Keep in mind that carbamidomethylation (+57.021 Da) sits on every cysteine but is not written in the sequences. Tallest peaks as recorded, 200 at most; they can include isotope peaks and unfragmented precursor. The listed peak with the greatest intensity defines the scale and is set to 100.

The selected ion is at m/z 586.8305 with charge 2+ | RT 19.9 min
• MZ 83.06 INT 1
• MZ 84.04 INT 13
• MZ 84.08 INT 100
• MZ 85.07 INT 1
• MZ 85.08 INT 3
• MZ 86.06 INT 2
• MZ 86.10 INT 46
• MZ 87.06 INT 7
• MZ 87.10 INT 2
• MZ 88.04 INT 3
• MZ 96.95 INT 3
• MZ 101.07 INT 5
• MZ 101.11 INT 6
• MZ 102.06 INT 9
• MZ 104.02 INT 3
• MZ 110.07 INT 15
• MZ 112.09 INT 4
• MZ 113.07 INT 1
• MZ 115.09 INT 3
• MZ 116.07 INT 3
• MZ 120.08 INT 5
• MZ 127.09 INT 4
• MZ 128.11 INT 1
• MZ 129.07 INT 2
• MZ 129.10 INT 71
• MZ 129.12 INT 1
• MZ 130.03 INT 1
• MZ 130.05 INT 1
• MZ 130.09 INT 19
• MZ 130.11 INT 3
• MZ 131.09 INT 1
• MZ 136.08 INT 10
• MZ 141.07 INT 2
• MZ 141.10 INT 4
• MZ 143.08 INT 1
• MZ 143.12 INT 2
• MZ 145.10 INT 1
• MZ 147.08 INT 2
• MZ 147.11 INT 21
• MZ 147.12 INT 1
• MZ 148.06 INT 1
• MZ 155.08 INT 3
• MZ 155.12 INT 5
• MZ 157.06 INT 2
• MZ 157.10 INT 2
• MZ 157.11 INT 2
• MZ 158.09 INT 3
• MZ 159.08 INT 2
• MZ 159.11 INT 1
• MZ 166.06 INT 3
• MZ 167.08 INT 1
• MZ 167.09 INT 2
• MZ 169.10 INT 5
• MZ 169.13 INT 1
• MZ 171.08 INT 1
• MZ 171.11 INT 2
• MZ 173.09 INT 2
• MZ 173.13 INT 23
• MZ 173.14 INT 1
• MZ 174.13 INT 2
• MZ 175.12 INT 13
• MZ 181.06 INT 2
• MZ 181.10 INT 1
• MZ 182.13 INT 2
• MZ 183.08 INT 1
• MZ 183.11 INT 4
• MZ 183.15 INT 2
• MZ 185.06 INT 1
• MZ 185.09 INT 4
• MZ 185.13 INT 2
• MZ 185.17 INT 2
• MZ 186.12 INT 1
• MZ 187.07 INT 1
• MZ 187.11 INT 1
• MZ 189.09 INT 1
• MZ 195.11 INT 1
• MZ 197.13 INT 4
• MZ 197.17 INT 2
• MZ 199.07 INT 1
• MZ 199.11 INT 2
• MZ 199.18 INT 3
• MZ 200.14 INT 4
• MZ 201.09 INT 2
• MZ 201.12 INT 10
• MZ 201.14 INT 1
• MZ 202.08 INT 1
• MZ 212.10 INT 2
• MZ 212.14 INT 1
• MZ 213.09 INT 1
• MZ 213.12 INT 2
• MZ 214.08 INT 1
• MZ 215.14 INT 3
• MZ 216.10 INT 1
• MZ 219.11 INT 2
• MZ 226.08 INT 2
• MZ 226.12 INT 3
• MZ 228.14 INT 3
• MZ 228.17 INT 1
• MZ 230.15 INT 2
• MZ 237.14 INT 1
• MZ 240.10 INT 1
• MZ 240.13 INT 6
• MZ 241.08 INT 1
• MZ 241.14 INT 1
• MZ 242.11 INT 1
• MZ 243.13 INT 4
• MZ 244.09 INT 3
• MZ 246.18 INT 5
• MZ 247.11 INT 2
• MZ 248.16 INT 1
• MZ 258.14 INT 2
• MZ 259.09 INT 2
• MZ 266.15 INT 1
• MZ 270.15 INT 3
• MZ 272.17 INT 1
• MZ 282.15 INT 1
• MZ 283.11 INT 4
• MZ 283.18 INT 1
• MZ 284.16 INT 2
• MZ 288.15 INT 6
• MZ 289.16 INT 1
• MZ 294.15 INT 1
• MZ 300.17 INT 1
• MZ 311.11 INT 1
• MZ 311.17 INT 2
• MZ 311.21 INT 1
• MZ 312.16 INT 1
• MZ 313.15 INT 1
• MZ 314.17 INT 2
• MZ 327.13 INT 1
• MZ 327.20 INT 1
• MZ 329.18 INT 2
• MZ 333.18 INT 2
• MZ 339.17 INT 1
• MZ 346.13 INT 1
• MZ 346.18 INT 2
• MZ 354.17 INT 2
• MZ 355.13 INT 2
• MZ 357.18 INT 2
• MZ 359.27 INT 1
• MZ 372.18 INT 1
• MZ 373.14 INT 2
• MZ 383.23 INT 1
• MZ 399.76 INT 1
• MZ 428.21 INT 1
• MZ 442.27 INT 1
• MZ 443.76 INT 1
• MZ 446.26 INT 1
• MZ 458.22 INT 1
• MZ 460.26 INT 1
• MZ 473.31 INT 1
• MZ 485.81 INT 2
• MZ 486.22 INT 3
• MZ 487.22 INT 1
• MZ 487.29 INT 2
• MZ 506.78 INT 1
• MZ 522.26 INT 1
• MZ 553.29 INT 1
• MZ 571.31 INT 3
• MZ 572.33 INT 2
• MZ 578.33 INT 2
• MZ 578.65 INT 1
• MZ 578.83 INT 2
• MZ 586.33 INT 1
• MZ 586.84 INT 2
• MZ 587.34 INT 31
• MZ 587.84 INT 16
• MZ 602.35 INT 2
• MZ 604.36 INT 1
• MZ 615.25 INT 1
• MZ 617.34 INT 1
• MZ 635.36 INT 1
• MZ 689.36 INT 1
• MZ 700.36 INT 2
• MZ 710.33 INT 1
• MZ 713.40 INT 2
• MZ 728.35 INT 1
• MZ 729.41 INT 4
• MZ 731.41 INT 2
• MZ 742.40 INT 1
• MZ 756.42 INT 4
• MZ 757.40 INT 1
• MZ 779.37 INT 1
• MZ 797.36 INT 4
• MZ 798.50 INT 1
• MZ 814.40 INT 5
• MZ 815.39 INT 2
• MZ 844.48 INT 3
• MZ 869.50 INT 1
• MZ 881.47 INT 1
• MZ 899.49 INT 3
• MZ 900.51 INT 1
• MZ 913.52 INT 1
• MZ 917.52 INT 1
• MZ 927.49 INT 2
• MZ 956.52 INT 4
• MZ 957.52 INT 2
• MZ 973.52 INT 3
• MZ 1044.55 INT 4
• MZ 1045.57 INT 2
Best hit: KAELEENLVK
Certainty: near certain, 99%
Not ruled out: none close
Chemical formula: C51H89N13O18
Error: +1.4 ppm
Explained intensity: 49%
Bonds covered: 9 of 9
Observed mass: 1171.646 Da
Residues whose order the peaks leave open: none
Assigned peaks:
- 147.11: y1 +K
- 246.18: y2 +V
- 359.27: y3 +L
- 473.31: y4 +N
- 602.35: y5 +E
- 731.41: y6 +E
- 844.48: y7 +L
- 973.52: y8 +E
- 1044.55: y9 +A
- 200.14: b2 +KA
- 329.18: b3 +E
- 442.27: b4 +L
- 571.31: b5 +E
- 700.36: b6 +E
- 814.40: b7 +N
- 927.49: b8 +L
- 129.10: y1-H2O
- 130.09: y1-NH3
- 228.17: y2-H2O
- 182.13: b2-H2O
- 183.11: b2-NH3
- 311.17: b3-H2O
- 312.16: b3-NH3
- 553.29: b5-H2O
- 797.36: b7-NH3
- 101.11: a1
- 578.33: precursor-NH3²⁺
- 314.17: int(AEL)
- 327.20: int(NLV)
- 339.17: int(ENL-H2O)
- 354.17: int(ELE-H2O)
- 355.13: int(EEN-H2O)
- 357.18: int(ENL)
- 372.18: int(ELE)
- 373.14: int(EEN)
- 486.22: int(LEEN)
- 84.04: immonium E-H2O
- 84.08: immonium K-NH3
- 86.10: immonium L/I
- 87.06: immonium N
- 102.06: immonium E
- 85.08: immonium K-NH3 isotope
- 87.10: immonium L/I isotope
- 131.09: y1-NH3 isotope
- 201.14: b2 isotope
- 815.39: b7 isotope

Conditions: Digestion was done with trypsin. The spectra were recorded with HCD fragmentation.